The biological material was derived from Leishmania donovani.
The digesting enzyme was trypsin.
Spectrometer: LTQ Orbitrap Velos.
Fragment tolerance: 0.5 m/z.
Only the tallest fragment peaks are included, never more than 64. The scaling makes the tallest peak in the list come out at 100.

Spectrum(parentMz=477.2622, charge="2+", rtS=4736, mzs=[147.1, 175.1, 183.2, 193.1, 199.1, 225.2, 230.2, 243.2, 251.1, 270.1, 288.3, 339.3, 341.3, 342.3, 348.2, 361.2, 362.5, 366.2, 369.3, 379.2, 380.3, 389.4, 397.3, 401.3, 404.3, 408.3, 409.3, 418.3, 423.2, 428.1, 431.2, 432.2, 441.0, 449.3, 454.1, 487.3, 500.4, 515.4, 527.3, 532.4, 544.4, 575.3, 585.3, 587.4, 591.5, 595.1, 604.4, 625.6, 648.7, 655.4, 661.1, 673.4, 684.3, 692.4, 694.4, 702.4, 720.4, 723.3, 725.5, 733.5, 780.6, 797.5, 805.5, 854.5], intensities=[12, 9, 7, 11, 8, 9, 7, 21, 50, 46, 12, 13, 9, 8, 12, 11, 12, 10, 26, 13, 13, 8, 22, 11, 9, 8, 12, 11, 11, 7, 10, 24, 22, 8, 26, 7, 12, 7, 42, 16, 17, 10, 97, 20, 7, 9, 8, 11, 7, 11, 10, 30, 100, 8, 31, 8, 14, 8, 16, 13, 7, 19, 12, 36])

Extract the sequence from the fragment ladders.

For the precursor at m/z 477.2622 in charge state 2+, the neutral mass is 952.510 Da.

Take water plus a proton (19.018) as the start and read the y series from the C-terminus:
y1 147.1: +128.1 = K/Q
y3 397.3: +250.2 = a gap that could be H + L/I, or S + Y
y4 454.1: +56.8 = G
y5 585.3: +131.2 = M
y6 684.3: +99.0 = V
y7 797.5: +113.2 = L/I
y8 854.5: +57.0 = G
From the final y ion to the full peptide (MH+): 99.0 = V

Beginning at a proton (1.007), read the b ions from the N-terminus:
b? 270.1: +269.1 = a gap that could be L/I + R
b? 369.3: +99.2 = V
b? 500.4: +131.1 = M
b? 720.4: +220.0 = a gap that could be G + Y
Final b -> MH+ less water: 215.1 = a gap that could be K/Q + S, or N + T

Between the cleavages of b 720.4 and y 397.3, by the precursor mass: 163.2 = Y
Between the cleavages of b 720.4 and y 147.1, by the precursor mass: 87.0 = S

Matched to VGIVMGYSK, 952.505 Da calc. Telling L from I or K from Q takes more than these masses.

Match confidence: near certain, 99%
Labelled peaks:
* 147.1 = y1
* 270.1 = b3
* 341.3 = a4
* 369.3 = b4
* 379.2 = y3-H2O
* 397.3 = y3
* 454.1 = y4
* 500.4 = b5
* 585.3 = y5
* 684.3 = y6
* 692.4 = a7
* 702.4 = b7-H2O
* 720.4 = b7
* 797.5 = y7
* 854.5 = y8